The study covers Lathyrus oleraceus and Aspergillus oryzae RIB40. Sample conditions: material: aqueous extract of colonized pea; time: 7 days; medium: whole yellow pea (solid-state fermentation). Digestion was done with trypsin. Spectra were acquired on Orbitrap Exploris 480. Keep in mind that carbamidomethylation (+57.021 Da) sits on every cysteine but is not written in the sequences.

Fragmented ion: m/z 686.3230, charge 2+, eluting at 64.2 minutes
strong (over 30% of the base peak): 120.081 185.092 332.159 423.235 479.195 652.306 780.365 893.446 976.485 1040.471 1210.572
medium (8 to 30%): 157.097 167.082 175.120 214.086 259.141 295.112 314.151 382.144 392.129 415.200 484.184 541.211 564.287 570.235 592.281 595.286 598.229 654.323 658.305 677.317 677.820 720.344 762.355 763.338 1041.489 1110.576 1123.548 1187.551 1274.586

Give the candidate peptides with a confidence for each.
1) PSFM[Oxidation]LQGGDFTR, probability 0.99

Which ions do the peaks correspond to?
120.081 is imm F, 157.097 is a2, 167.082 is b2-H2O, 175.120 is y1, 185.092 is b2, 259.141 is y2-NH3, 295.112 is int(FM[Oxidation]), 314.151 is b3-H2O, 332.159 is b3, 382.144 is int(SFM[Oxidation]), 415.200 is b4-CH4SO, 423.235 is y3, 479.195 is b4, 564.287 is a5, 592.281 is b5, 595.286 is y5, 652.306 is y6, 654.323 is prec-CH4SO++, 677.317 is prec-H2O++, 720.344 is b6, 762.355 is y7-H2O, 763.338 is y7-NH3, 780.365 is y7, 893.446 is y8, 976.485 is y9-CH4SO, 1040.471 is y9, 1123.548 is y10-CH4SO, 1187.551 is y10, 1274.586 is y11

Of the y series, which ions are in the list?
y1, y3, y5, y6, y7, y8, y9, y10 and y11.

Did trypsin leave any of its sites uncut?
Zero missed sites.

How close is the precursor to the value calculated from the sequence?
The calculated m/z is 686.3217, so the error is +1.9 ppm.